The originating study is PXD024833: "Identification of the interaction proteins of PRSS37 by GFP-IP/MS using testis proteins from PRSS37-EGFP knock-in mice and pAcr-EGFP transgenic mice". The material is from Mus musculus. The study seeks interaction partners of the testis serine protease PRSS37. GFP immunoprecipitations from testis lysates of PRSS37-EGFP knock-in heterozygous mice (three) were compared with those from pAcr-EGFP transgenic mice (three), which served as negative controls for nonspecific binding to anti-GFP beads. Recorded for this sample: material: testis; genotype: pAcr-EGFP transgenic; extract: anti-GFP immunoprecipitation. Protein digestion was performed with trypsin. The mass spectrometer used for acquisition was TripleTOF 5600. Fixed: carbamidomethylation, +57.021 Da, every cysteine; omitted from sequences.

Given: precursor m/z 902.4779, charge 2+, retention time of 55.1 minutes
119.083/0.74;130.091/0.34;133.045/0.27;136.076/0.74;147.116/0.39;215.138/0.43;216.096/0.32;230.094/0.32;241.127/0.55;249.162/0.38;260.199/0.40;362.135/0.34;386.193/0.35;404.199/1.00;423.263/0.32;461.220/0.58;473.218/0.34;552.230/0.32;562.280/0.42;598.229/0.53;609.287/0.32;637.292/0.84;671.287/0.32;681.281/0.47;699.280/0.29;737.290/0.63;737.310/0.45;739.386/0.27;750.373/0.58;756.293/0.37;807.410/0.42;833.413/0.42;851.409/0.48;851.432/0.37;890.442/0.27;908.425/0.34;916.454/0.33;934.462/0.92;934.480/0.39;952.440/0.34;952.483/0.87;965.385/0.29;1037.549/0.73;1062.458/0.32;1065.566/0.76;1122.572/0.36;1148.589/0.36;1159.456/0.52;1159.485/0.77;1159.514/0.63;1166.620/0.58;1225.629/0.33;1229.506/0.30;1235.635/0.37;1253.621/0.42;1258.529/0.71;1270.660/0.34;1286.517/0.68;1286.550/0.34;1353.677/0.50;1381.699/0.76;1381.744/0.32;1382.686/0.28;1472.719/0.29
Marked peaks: y1 +K = 147.12, y2 +I = 260.20, y3 +Y = 423.26, y6 +TSQ = 739.39, b5 = 637.29, b6 +L = 750.37, b7 +T = 851.43, b8 +T = 952.48, b9 +L = 1065.57, b10 +T = 1166.62, b11 +S = 1253.62, b12 +Q = 1381.70, y9-NH3 = 1037.55, b2-NH3 = 241.13, b3-NH3 = 404.20, b7-H2O = 833.41, b8-H2O = 934.46, b10-H2O = 1148.59, b11-H2O = 1235.64, imm(Y) = 136.08
Candidates, best first: {"TRYSELTTLTSQYIK": 0.99}
PTMs: none; Calculated monoisotopic mass: 1802.9414 Da; Error: -0.1 ppm; Intensity explained: 39%; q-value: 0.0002; Protein match: Plectin (Plec, Q9QXS1); Order not fixed by the main ion series: T1-E5